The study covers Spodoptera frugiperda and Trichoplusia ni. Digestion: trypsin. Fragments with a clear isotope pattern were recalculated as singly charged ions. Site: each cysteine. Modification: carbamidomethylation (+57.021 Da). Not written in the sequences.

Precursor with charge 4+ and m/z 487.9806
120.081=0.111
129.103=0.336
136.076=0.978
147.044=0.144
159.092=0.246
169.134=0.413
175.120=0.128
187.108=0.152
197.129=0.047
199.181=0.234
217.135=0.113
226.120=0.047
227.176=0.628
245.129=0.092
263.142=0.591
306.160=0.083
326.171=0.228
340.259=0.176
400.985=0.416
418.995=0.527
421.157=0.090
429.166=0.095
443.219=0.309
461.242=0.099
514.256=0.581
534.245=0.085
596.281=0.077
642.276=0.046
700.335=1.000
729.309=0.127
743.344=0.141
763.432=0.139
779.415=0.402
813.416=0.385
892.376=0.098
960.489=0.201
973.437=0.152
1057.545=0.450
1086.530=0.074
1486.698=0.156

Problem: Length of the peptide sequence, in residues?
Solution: 16 amino acid residues.

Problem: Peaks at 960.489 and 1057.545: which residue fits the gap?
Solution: That is a gap of 97.056, so it matches proline (P) (residue mass 97.053).

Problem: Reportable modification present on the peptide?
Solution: No.

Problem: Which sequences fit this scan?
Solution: YGDKPEDSPFLWAHMR
Certainty: very strong, 99%

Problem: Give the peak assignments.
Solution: 175.12 (y1 +R), 306.16 (y2 +M), 443.22 (y3 +H), 514.26 (y4 +A), 700.34 (y5 +W), 813.42 (y6 +L), 960.49 (y7 +F), 1057.55 (y8 +P), 743.34 (y12^2), 892.38 (b8), 217.14 (int. PF-28), 245.13 (int. PF), 120.08 (imm F), 136.08 (imm Y), 159.09 (imm W)